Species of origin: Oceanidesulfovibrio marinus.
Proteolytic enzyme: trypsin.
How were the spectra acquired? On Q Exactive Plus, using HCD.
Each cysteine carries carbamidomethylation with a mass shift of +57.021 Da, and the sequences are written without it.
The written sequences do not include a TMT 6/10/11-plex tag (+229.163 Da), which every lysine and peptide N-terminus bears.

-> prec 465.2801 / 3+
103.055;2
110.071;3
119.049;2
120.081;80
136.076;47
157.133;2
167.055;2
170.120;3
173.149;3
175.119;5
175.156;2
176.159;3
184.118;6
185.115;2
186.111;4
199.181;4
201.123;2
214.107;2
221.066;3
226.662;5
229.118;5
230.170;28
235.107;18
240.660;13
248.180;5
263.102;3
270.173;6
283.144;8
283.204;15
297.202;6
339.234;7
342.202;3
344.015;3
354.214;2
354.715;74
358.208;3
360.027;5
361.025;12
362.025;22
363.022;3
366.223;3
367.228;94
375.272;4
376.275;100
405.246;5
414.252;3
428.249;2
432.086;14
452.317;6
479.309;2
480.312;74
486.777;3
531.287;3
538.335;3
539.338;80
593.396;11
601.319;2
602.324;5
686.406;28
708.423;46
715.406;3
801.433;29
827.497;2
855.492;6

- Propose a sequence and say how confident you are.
  HLLDFYK
Est. probability: 99%
Not ruled out: none in contention

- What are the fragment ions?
  376.28 y1
367.23 b1
120.08 imm. F
539.34 y2
354.72 b4^2+
480.31 b2
136.08 imm. Y
708.42 b4
801.43 y4
230.17 tag ion
686.41 y3
235.11 int DF-CO
240.66 b2^2+
593.40 b3
339.23 a1
297.20 b3^2+
184.12 b1^2+
855.49 b5
452.32 a2
270.17 y2^2+
229.12 int LD
110.07 imm. H
342.20 int LLD
263.10 int DF
827.50 a5
201.12 int LD-CO
428.25 b5^2+

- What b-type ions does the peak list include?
  b1, b2, b3, b4 and b5.

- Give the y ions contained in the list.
  y1, y2, y3 and y4.